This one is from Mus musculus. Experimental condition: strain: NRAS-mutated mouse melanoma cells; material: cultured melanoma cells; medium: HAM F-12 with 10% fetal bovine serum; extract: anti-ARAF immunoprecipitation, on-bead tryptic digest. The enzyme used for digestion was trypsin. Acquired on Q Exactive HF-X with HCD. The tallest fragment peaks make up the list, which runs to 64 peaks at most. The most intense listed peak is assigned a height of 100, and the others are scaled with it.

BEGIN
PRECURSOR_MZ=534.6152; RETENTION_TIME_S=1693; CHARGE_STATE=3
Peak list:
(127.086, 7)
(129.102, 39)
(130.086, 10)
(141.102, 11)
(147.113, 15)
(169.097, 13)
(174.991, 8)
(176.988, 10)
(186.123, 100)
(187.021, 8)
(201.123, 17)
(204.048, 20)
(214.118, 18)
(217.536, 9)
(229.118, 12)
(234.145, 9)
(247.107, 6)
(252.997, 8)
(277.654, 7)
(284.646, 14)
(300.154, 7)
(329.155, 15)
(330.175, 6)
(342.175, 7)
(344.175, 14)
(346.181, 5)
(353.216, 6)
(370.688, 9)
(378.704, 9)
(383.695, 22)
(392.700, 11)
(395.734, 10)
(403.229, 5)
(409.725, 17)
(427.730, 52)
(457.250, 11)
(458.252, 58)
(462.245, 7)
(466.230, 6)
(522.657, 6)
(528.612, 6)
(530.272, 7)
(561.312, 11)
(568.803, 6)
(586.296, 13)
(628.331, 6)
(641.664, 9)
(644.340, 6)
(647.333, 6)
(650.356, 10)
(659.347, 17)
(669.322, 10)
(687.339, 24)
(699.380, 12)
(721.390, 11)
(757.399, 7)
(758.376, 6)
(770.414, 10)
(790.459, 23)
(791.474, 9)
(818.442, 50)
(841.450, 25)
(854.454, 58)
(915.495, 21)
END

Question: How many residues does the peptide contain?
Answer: The peptide has 15 residues.

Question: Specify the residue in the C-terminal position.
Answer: Lysine (K)

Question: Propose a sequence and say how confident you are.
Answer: RGDKETPPAALMTSK
Est. probability: 99%
Alternative assignments: none found

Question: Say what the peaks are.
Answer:
129.102	y1-H2O
130.086	y1-NH3
147.113	y1
234.145	y2
284.646	b5-H2O++
329.155	b3
344.175	b6++
346.181	int(LMT)
353.216	int(PAAL)
383.695	b7-H2O++
392.700	b7++
409.725	y8++
457.250	b4
458.252	y9++
466.230	y4
528.612	precursor-H2O+++
561.312	y5-H2O
568.803	b11++
586.296	b5
628.331	y12-H2O++
650.356	y6
659.347	a6
669.322	b6-H2O
687.339	b6
721.390	y7
818.442	y8
915.495	y9

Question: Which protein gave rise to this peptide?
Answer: Protein PRRC2A (Prrc2a, Q7TSC1), residues 1331 to 1345.

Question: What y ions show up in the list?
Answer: y1, y2, y4, y6, y7, y8 and y9.